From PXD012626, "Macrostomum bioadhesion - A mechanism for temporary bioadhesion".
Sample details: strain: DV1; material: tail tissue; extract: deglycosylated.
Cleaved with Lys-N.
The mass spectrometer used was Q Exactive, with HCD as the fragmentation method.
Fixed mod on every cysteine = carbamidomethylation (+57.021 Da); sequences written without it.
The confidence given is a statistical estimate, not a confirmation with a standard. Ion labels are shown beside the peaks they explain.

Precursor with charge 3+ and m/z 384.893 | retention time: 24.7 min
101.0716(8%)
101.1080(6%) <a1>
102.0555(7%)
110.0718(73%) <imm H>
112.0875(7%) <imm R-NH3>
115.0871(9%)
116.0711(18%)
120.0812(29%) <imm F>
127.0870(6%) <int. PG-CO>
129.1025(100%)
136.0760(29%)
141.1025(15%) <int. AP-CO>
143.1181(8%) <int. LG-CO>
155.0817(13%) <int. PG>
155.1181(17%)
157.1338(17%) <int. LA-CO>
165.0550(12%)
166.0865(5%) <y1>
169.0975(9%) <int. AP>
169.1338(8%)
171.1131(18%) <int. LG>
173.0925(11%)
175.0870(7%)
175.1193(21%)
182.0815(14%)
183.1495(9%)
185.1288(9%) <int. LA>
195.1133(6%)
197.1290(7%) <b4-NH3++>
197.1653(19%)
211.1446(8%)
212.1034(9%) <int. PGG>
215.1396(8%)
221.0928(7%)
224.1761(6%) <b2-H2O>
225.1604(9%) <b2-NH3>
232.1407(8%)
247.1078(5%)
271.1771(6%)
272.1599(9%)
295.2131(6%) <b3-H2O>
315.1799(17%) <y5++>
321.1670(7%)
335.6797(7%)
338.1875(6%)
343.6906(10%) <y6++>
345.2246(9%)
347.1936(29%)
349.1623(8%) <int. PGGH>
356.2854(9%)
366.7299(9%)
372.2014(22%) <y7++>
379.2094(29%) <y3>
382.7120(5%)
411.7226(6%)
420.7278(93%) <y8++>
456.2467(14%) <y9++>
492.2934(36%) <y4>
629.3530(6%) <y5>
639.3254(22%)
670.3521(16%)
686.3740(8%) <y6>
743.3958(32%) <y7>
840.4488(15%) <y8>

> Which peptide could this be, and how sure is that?
KLAPGGHLGRF
Match confidence: very strong, 99%